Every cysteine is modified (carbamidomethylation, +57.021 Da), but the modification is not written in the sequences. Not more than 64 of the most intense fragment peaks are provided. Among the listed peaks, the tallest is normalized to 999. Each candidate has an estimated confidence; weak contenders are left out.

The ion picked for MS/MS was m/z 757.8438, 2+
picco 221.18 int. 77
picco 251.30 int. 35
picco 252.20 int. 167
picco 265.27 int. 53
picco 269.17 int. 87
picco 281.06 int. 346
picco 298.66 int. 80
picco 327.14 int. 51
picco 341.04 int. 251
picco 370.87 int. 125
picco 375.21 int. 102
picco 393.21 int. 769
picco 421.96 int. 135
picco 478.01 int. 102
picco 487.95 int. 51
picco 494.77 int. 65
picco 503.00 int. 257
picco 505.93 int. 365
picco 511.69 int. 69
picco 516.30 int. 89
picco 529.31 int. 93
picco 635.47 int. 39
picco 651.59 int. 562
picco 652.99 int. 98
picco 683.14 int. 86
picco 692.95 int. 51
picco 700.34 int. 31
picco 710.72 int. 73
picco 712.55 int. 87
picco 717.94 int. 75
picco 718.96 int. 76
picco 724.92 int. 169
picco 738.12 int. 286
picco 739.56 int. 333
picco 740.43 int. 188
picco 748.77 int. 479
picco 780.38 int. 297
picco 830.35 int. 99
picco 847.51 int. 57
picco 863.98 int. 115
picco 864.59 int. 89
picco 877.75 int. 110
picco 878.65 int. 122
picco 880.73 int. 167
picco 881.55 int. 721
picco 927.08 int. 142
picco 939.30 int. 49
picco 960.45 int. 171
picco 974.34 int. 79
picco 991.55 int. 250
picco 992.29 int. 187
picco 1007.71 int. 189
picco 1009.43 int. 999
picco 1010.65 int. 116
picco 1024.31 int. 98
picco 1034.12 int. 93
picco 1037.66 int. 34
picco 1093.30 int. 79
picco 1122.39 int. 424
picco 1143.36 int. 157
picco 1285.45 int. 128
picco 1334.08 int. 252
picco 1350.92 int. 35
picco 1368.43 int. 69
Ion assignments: [(375.21, "b3-H2O"), (393.21, "b3"), (651.59, "y6"), (748.77, "p-H2O^2"), (780.38, "y7"), (847.51, "b7-NH3"), (881.55, "y8"), (960.45, "b9-H2O"), (991.55, "y9-H2O"), (1009.43, "y9"), (1093.30, "b10"), (1122.39, "y10"), (1285.45, "y11"), (1368.43, "b12")]
Assignment: NDYIQTEGGDFQK, very strong, 99%
PTMs: none
Bonds covered: 8 of 12
Observed mass: 1513.673 Da
Residues the ladder does not order: N1-D2, G8-D10, F11-Q12

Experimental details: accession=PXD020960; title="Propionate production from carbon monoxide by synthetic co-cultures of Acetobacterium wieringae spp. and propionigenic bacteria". The study covers Acetobacterium wieringae and Anaerotignum neopropionicum DSM 3847. Experimental condition: strain: Acetobacterium wieringae strain JM + Anaerotignum neopropionicum DSM 3847; material: cell pellet; treatment: carbon monoxide with 20 mM acetate; medium: basal medium with 1 mM formate, 0.1 g/L yeast extract, 20 mM acetate, CO/N2/CO2 (50:30:20) headspace; time: day 15; extract: SDS lysate, in-gel trypsin digest; fraction: gel slice 4. Cleaved with trypsin. Acquired on LTQ Orbitrap with CID. MS2 resolution: low (0.5 m/z tolerance).